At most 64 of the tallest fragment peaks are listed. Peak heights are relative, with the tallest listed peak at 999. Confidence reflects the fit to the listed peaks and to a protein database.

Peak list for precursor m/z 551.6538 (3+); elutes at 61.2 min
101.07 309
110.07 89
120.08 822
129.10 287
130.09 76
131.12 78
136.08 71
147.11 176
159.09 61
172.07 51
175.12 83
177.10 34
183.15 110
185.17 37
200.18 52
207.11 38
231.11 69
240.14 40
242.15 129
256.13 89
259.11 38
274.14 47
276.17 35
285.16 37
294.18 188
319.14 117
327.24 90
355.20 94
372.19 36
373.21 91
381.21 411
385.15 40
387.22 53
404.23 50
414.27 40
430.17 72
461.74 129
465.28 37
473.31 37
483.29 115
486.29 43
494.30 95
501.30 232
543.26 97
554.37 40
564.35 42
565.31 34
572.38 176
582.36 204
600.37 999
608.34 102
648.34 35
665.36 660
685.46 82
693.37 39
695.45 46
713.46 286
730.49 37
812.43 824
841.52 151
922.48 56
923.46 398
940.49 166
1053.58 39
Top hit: KVVSSVLQFGNISFK
Confidence in the match: 99%
Elemental formula: C77H125N19O21; Calculated monoisotopic mass: 1651.9297 Da; Explained intensity: 85%; Cleavages seen: 12 of 14; Protein: Myosin-10 (MYH10, P35580); Organism: Homo sapiens; Observed mass: 1651.940 Da; Order not fixed by the main ion series: K1-V3
Fragment assignments: 101.07 (Imm-Q) | 120.08 (Imm-F) | 129.10 (y1-H2O+) | 130.09 (y1-NH3+) | 147.11 (y1+) | 172.07 (int. GN) | 200.18 (a2+) | 242.15 (b5-H2O++) | 256.13 (int. VSS-H2O) | 274.14 (int. VSS) | 276.17 (y2-H2O+) | 285.16 (int. GNI) | 294.18 (y2+) | 319.14 (int. FGN) | 327.24 (b3+) | 372.19 (int. GNIS) | 373.21 (int. VVSS) | 381.21 (y3+) | 387.22 (int. SSVL) | 414.27 (b4+) | 461.74 (y8-H2O++) | 473.31 (a5+) | 483.29 (b5-H2O+) | 494.30 (y4+) | 501.30 (b5+) | 572.38 (a6+) | 582.36 (b6-H2O+) | 600.37 (b6+) | 608.34 (y5+) | 648.34 (y6-NH3+) | 665.36 (y6+) | 685.46 (a7+) | 695.45 (b7-H2O+) | 713.46 (b7+) | 812.43 (y7+) | 841.52 (b8+) | 922.48 (y8-H2O+) | 923.46 (y8-NH3+) | 940.49 (y8+) | 1053.58 (y9+)

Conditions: organism=Homo sapiens. The sample: strain: HEK293; material: cells; fraction: 14. The spectra were recorded with HCD fragmentation.